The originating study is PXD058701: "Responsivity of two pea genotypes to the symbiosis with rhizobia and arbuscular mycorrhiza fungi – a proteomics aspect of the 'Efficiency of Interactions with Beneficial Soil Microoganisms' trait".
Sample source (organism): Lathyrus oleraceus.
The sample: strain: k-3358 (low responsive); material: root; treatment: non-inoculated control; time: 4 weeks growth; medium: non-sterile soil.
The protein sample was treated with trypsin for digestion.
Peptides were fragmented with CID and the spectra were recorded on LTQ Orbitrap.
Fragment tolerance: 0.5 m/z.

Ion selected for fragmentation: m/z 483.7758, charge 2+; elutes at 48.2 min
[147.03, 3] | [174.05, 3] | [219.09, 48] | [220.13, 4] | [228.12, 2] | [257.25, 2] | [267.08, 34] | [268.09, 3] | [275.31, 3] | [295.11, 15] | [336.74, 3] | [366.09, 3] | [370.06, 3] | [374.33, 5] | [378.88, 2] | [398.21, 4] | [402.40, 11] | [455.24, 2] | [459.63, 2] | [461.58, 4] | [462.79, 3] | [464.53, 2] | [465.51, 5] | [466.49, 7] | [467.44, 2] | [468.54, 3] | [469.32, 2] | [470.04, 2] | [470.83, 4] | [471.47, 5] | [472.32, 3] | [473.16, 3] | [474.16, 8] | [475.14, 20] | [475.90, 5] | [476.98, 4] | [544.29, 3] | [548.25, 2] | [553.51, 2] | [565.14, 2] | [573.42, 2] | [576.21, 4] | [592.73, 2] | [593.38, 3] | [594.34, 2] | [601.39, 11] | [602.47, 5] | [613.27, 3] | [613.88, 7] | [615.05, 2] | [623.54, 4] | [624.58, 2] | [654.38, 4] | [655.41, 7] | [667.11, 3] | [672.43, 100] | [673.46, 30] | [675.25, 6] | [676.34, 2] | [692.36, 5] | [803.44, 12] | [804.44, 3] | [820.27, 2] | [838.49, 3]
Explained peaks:
- 147.03: y1
- 275.31: y2
- 374.33: y3
- 601.39: y5
- 672.43: y6
- 803.44: y7
- 402.40: y7^2+
- 295.11: b2
- 366.09: b3
- 593.38: b5
- 692.36: b6
- 257.25: y2-H2O
- 654.38: y6-H2O
- 655.41: y6-NH3
- 576.21: b5-NH3
- 675.25: b6-NH3
- 267.08: a2
- 602.47: y5 isotope
- 673.46: y6 isotope
- 676.34: b6-NH3 isotope
- 804.44: y7 isotope
Best hit: YMANIVKK
Reliability: confident, 99%
Also possible: none found
Formula: C44H75N11O11S
Theoretical neutral mass: 965.5368 Da
Precursor error: +0.2 ppm
Matched intensity: 58%
Cleavages seen: 6 of 7
Protein: NAD(P)H dehydrogenase (quinone) (KIW84_074328, A0A9D4ZWQ6)
Residues: 250-257
Organism: Pisum sativum
Observed mass: 965.537 Da